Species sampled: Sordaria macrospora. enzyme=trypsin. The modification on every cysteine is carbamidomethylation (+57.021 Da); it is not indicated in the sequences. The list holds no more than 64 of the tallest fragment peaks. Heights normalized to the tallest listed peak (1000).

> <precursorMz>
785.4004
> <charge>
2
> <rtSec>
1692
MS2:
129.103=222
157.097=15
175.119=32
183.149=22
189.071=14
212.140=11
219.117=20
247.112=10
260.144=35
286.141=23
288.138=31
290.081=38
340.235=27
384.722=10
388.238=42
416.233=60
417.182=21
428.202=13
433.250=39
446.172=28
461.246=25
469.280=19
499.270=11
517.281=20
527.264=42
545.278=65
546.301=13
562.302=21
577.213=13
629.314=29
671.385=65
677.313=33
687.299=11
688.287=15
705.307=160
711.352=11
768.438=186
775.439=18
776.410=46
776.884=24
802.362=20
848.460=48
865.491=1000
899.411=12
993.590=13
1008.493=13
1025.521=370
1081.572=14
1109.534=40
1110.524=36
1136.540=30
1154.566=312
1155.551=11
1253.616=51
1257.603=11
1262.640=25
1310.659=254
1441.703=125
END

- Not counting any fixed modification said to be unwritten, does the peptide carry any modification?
  No, nothing to report.

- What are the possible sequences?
  KMGVECPPPLTNAR
Chance of being right: 0.99

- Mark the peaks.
  internal GV-CO: 129.103
internal GV: 157.097
y(1)+: 175.119
internal MG: 189.071
b(2)+: 260.144
internal GVE: 286.141
internal MGV: 288.138
internal EC: 290.081
y(7)++: 384.722
a(4)+: 388.238
b(4)+: 416.233
internal MGVE: 417.182
y(8)++: 433.250
internal GVEC: 446.172
y(4)+: 461.246
a(5)+: 517.281
b(5)-H2O+: 527.264
b(5)+: 545.278
y(6)+: 671.385
a(6)+: 677.313
b(6)-H2O+: 687.299
b(6)-NH3+: 688.287
b(6)+: 705.307
y(7)+: 768.438
precursor-NH3++: 776.884
b(7)+: 802.362
y(8)-NH3+: 848.460
y(8)+: 865.491
b(8)+: 899.411
y(9)-NH3+: 1008.493
y(9)+: 1025.521
y(10)+: 1154.566
y(12)+: 1310.659
y(13)+: 1441.703